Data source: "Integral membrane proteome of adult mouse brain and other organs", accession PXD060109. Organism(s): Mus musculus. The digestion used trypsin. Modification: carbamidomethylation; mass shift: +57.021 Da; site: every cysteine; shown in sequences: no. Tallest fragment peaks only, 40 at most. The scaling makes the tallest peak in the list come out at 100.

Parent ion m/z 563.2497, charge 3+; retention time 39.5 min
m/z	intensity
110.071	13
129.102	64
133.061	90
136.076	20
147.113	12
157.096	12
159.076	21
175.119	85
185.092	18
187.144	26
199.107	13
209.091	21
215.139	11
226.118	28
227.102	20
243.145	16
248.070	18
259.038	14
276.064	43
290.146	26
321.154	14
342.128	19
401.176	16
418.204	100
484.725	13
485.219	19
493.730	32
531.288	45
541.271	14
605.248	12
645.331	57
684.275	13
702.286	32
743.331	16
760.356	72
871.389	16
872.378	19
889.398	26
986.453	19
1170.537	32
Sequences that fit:
1. DCNKPSPEDNIQDR - 0.99
Explained intensity: 71% | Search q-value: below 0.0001 | Taxon: Mus musculus
Peak labels:
- y1 +R, 175.12
- y2 +D, 290.15
- y3 +Q, 418.20
- y4 +I, 531.29
- y5 +N, 645.33
- y6 +D, 760.36
- y7 +E, 889.40
- y8 +P, 986.45
- y8^2, 493.73
- y10 +PS, 1170.54
- b2 +DC, 276.06
- b6, 702.29
- y3-17, 401.18
- y6-17, 743.33
- y7-18, 871.39
- y7-17, 872.38
- y8-18^2, 484.73
- y8-17^2, 485.22
- b6-18, 684.28
- a2, 248.07
- internal PS-28, 157.10
- internal PS, 185.09
- internal PE-28, 199.11
- internal PE-18, 209.09
- internal PE, 227.10
- internal NK, 243.15
- internal PED, 342.13